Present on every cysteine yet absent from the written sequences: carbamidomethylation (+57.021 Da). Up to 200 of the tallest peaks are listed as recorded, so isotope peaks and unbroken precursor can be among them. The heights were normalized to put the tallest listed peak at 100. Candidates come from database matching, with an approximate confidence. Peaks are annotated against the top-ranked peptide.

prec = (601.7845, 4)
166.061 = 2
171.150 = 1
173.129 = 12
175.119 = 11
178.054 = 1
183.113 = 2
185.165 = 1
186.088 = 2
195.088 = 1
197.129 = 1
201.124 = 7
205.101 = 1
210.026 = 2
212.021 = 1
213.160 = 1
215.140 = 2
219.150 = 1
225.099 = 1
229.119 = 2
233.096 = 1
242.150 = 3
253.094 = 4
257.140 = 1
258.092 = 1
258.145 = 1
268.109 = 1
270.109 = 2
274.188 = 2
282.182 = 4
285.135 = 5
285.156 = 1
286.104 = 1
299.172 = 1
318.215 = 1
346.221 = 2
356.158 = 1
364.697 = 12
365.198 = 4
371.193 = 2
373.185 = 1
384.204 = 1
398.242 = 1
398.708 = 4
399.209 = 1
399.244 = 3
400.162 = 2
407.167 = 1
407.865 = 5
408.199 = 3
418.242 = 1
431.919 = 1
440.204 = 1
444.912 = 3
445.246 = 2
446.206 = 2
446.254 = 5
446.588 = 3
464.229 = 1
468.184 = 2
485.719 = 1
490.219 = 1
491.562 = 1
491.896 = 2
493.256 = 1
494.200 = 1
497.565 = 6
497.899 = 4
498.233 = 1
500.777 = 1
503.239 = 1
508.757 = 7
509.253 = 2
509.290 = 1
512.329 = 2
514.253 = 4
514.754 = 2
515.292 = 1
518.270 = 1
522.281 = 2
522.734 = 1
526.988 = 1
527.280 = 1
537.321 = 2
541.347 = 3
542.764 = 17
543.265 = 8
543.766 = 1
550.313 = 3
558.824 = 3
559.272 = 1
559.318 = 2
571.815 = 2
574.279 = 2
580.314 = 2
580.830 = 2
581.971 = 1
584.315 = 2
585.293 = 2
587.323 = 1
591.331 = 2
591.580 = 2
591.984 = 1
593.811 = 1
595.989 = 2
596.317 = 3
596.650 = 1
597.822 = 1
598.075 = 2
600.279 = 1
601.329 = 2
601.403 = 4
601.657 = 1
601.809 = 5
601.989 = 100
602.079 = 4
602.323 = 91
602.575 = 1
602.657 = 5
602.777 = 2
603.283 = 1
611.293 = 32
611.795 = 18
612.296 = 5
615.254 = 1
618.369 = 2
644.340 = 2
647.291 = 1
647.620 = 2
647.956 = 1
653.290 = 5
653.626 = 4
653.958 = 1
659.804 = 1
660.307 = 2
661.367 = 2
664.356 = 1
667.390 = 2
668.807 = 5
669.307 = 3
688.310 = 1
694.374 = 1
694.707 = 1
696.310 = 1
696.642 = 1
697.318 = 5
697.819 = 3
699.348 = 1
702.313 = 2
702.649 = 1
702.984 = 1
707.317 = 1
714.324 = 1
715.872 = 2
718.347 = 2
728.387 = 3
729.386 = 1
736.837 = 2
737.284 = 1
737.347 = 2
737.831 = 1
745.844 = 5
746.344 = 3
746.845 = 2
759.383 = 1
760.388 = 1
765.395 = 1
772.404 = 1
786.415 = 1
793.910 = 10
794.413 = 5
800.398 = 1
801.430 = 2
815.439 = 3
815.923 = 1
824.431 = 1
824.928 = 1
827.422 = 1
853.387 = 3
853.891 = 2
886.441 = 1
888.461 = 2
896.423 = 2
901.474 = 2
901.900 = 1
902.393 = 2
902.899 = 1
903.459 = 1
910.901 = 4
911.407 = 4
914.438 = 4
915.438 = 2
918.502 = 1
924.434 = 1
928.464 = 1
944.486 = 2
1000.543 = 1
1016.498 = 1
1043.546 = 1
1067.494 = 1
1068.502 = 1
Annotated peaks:
m/z 175.119: y1+ +R
m/z 728.387: y5+
m/z 364.697: y5++
m/z 514.253: y8++ +PSD
m/z 542.764: y9++ +G
m/z 611.293: y10++ +H
m/z 407.865: y10+++
m/z 668.807: y11++ +N[Deamidated]
m/z 446.206: y11+++
m/z 697.318: y12++ +G
m/z 745.844: y13++ +P
m/z 497.565: y13+++
m/z 853.387: y15++ +TN
m/z 910.901: y16++ +D
m/z 653.290: y17+++ +H
m/z 702.313: y18+++ +F
m/z 526.988: y18++++
m/z 201.124: b2+ +VT
m/z 584.315: b5+ +VFH
m/z 699.348: b6+ +D
m/z 800.398: b7+ +T
m/z 914.438: b8+ +N
m/z 1067.494: y9-NH3+
m/z 659.804: y11-H2O++
m/z 688.310: y12-H2O++
m/z 736.837: y13-H2O++
m/z 901.900: y16-H2O++
m/z 902.393: y16-NH3++
m/z 183.113: b2-H2O+
m/z 282.182: b3-H2O+
m/z 896.423: b8-H2O+
m/z 173.129: a2+
m/z 772.404: a7+
m/z 886.441: a8+
m/z 195.088: internal HG
m/z 225.099: internal HD-CO
m/z 253.094: internal HD
m/z 257.140: internal FH-CO
m/z 270.109: internal PGN[Deamidated]
m/z 285.135: internal FH
m/z 384.204: internal VFH
m/z 400.162: internal FHD
m/z 407.167: internal PGN[Deamidated]H
m/z 468.184: internal HDTN
m/z 365.198: y5++ isotope
m/z 408.199: y10+++ isotope
m/z 497.899: y13+++ isotope
m/z 498.233: y13+++ 2nd isotope
m/z 514.754: y8++ isotope
m/z 543.265: y9++ isotope
m/z 543.766: y9++ 2nd isotope
m/z 611.795: y10++ isotope
m/z 612.296: y10++ 2nd isotope
m/z 653.626: y17+++ isotope
m/z 653.958: y17+++ 2nd isotope
m/z 669.307: y11++ isotope
m/z 697.819: y12++ isotope
m/z 702.649: y18+++ isotope
m/z 702.984: y18+++ 2nd isotope
m/z 729.386: y5+ isotope
m/z 746.344: y13++ isotope
m/z 746.845: y13++ 2nd isotope
m/z 853.891: y15++ isotope
m/z 902.899: y16-NH3++ isotope
m/z 911.407: y16++ isotope
m/z 915.438: b8+ isotope
m/z 1068.502: y9-NH3+ isotope
Top candidate: VTVFHDTNPGN[Deamidated]HGPSDSFYRR
Match confidence: 99%
Could also be: none close
PTMs: deamidation on N11
Calculated monoisotopic mass: 2403.0992 Da
Mass error: +4.0 ppm
Share of listed intensity explained: 38%
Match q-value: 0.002
Source protein: DUF3108 domain-containing protein (NITINOP_2239, A0A0S4KXK9)
Protein's organism: Candidatus Nitrospira
Neutral mass: 2403.109 Da
Stretches of unproven order: V1-T2, P14-D16, S17-R20

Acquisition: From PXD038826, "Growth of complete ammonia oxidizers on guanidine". The sample comes from Candidatus Nitrospira inopinata. Proteins were subjected to digestion with trypsin. The spectra come from Q Exactive HF, and fragmentation was by HCD.